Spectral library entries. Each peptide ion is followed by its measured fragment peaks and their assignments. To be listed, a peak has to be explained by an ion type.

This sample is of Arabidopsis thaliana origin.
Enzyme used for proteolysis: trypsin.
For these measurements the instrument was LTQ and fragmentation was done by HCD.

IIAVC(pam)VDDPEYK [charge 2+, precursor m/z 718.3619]
129.102 238 y1-H2O+
130.086 59 y1-NH3+
136.075 162 imm Y
143.117 173 int AV-CO
147.112 119 y1+
157.133 45 int IA-CO
171.112 159 int AV
185.128 69 int IA
199.180 760 a2+
227.102 73 int PE
227.174 662 b2+
298.211 532 b3+
310.174 249 y2+
345.157 75 int AVC(pam)
390.165 90 int PEY
504.171 85 int C(pam)VDD
520.223 78 y8++
536.269 999 y4+
651.291 144 y5+
766.319 201 y6+
865.388 240 y7+
1039.434 519 y8+
1138.502 221 y9+
1209.542 356 y10+
Match confidence: highly likely